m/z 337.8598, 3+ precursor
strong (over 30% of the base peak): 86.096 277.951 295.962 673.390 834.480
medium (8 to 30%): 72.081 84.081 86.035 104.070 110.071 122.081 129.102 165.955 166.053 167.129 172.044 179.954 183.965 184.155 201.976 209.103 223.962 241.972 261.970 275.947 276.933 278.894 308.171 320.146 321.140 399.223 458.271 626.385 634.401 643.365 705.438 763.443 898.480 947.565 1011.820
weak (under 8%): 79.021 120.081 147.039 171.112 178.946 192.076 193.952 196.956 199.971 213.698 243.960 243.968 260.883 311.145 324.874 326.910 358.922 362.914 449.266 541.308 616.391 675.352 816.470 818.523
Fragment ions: 72.081 = imm(V), 84.081 = imm(K-NH3), 86.096 = imm(L/I), 110.071 = imm(H), 166.053 = y1+, 399.223 = y4-CH4SO+, 626.385 = y6-CH4SO+, 763.443 = y7-CH4SO+, 834.480 = y8-CH4SO+, 898.480 = y8+
Peptide call: IAHVKPSIM(ox)
ID confidence: 85%
Modified residues: oxidation on M9 | Calculated mass: 1010.5583 Da | Explained intensity: 30% | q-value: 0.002 | Protein: Zinc finger and BTB domain-containing protein 2 (ZBTB2, Q8N680) | Position in protein: 236-244 | Organism: Homo sapiens | Neutral mass: 1010.558 Da | Residues the ladder does not order: A2-I8

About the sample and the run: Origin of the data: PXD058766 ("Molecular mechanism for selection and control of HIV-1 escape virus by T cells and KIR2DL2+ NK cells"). Species in the dataset: Homo sapiens and Human immunodeficiency virus 1. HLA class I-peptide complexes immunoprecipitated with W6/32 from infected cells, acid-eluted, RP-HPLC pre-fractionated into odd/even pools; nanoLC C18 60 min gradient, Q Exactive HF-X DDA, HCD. Conditions of this sample: strain: CD4.221-C*12:02; material: B lymphoblastoid cells; treatment: HIV-1 NL4-3 infection; genotype: virus wild type; time: 3 days post infection; extract: HLA class I peptides (W6/32 immunoprecipitation); fraction: even fraction pool. Digestion enzyme: none used.